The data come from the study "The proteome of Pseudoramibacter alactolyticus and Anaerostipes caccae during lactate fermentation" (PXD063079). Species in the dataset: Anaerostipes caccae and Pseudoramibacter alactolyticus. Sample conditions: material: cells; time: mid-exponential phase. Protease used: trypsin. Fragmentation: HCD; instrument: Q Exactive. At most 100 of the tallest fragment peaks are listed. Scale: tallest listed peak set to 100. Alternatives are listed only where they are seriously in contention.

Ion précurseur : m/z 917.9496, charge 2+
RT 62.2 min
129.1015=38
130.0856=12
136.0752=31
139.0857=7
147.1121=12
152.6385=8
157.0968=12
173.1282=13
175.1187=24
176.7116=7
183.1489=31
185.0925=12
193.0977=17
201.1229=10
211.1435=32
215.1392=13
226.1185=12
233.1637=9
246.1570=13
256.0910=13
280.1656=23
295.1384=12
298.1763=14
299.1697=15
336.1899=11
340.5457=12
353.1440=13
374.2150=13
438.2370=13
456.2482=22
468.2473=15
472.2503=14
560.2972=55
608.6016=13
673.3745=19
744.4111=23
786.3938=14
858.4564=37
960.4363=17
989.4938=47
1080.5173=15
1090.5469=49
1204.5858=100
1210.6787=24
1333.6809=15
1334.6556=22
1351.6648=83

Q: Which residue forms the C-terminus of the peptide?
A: Residue: arginine (R).

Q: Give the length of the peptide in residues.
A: Length: 16 residues.

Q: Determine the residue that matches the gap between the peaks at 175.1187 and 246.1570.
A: The gap equals 71.0383 and corresponds to alanine (A), which has a residue mass of 71.0371.

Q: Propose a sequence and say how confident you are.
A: ADSPLFNTMNAIWQAR
Match probability: 99%

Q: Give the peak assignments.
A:
1204.5858  y10
1351.6648  y11
560.2972  y4
1090.5469  y9
989.4938  y8
858.4564  y7
211.1435  int PL
183.1489  int PL-CO
175.1187  y1
744.4111  y6
280.1656  int SPL-H2O
673.3745  y5
299.1697  int NAI
298.1763  int SPL
256.0910  b3-H2O
246.1570  y2
374.2150  y3
353.1440  b4-H2O
157.0968  int SP-CO
185.0925  int SP

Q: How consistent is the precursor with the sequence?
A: Calculated m/z 917.9489 implies an error of +0.8 ppm.

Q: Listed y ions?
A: y1, y2, y3, y4, y5, y6, y7, y8, y9, y10 and y11.

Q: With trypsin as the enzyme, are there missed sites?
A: No site was missed.